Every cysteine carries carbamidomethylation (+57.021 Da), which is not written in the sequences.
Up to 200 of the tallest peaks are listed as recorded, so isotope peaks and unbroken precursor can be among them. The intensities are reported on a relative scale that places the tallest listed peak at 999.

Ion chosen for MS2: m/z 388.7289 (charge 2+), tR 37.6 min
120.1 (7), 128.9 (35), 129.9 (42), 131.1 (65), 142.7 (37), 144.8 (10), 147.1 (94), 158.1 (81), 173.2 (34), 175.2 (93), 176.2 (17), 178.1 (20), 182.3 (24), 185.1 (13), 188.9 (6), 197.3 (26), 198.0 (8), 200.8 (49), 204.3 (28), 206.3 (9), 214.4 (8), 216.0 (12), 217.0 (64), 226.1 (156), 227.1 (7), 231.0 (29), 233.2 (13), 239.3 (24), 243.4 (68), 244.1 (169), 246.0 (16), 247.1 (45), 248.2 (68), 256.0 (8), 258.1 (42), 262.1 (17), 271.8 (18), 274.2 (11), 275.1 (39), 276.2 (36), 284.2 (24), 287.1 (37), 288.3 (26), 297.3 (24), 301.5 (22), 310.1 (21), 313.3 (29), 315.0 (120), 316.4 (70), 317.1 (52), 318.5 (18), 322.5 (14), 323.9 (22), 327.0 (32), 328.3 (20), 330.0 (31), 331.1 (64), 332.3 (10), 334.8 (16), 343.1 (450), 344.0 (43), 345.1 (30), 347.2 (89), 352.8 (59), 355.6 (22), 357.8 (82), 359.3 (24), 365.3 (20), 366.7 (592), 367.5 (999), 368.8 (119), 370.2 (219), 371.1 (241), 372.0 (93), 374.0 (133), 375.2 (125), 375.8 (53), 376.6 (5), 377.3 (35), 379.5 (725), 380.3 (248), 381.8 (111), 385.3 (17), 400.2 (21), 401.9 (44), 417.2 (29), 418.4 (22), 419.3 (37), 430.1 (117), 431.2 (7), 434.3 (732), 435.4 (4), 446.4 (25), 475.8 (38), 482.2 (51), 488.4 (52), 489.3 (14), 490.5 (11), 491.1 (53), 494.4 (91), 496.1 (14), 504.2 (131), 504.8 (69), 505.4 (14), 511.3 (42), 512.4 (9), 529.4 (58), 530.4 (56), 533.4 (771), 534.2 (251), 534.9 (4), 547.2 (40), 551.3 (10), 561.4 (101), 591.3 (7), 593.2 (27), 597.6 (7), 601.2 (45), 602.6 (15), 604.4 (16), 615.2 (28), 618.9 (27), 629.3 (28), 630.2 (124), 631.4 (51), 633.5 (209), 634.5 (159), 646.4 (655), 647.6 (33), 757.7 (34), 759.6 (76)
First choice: (carb)-SLVSVTK
Match probability: 90%
Runners-up: none found
PTMs: carbamylation on the N-terminus; Formula: C33H61N9O12; Calculated mass: 775.4440 Da; Explained intensity: 42%; Cleavages seen: 6 of 6; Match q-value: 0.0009; From protein: Heat shock protein HSP 90-beta (Hsp90ab1, P11499); Stretches of unproven order: none
Fragment matches: 131.1 b1 | 147.1 y1 | 226.1 b2-18 | 244.1 b2 | 248.2 y2 | 343.1 b3 | 347.2 y3 | 379.5 p-18^2+ | 430.1 b4 | 431.2 b4 isotope | 434.3 y4 | 435.4 y4 isotope | 511.3 b5-18 | 512.4 b5-18 isotope | 529.4 b5 | 533.4 y5 | 534.2 y5 isotope | 630.2 b6 | 631.4 b6 isotope | 646.4 y6 | 647.6 y6 isotope

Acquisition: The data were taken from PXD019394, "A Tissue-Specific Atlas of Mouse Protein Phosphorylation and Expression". The sample was taken from Mus musculus. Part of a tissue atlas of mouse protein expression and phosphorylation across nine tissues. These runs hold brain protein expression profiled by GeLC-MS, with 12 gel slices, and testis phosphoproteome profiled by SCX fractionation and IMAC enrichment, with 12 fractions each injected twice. Sample conditions: run type: fraction series; material: testis; extract: phosphopeptides, SCX-IMAC enrichment; fraction: 3. Enzyme: trypsin. Instrument: LTQ Orbitrap, CID. Fragment tolerance: 0.5 m/z.